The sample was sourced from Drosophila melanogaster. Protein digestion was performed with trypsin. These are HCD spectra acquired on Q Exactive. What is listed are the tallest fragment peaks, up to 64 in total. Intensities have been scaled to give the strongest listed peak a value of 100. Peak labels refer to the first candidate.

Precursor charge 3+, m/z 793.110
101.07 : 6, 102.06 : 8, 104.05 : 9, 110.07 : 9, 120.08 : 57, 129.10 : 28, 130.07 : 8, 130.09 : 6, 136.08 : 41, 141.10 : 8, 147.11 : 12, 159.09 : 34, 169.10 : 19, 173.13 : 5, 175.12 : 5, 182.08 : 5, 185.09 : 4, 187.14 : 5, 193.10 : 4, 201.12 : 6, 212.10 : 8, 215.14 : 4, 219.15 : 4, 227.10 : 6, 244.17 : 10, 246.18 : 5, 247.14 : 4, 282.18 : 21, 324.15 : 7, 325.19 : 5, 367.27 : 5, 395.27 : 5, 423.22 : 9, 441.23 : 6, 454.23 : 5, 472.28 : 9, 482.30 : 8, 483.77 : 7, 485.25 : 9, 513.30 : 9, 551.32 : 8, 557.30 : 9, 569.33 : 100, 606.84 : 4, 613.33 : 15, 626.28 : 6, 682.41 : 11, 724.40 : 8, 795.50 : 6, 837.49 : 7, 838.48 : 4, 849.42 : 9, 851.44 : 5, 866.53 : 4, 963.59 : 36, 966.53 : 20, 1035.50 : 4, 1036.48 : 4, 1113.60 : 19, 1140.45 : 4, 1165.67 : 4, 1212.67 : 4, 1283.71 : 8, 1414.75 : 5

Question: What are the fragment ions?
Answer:
- immonium E, 102.06
- immonium M, 104.05
- immonium F, 120.08
- y1-H2O, 129.10
- y1-NH3, 130.09
- internal PA-CO, 141.10
- y1, 147.11
- internal PA, 169.10
- internal PN, 212.10
- internal FV-CO, 219.15
- internal PE, 227.10
- y2, 246.18
- internal FV, 247.14
- internal PAL, 282.18
- internal PPE, 324.15
- internal PNL, 325.19
- internal PPEV, 423.22
- internal PNLE, 454.23
- y4, 472.28
- y9^2, 482.30
- b9^2, 483.77
- b5, 513.30
- y5-H2O, 551.32
- b10^2, 557.30
- y5, 569.33
- b11^2, 606.84
- y6, 682.41
- b7, 724.40
- y7, 795.50
- b8, 837.49
- y8, 866.53
- y9, 963.59
- b9, 966.53
- b10, 1113.60
- y11, 1165.67
- b11, 1212.67
- b12, 1283.71
- b13, 1414.75

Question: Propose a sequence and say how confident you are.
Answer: {"KLVGDPNLEFVAMPALLPPEVK": "99%"}

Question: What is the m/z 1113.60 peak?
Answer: mz=1113.60; ion=b10; description=the first 10 residues (KLVGDPNLEF), charge 1+

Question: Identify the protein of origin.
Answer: GTP-binding nuclear protein Ran (Ran, Q9VZ23), residues 167 to 188.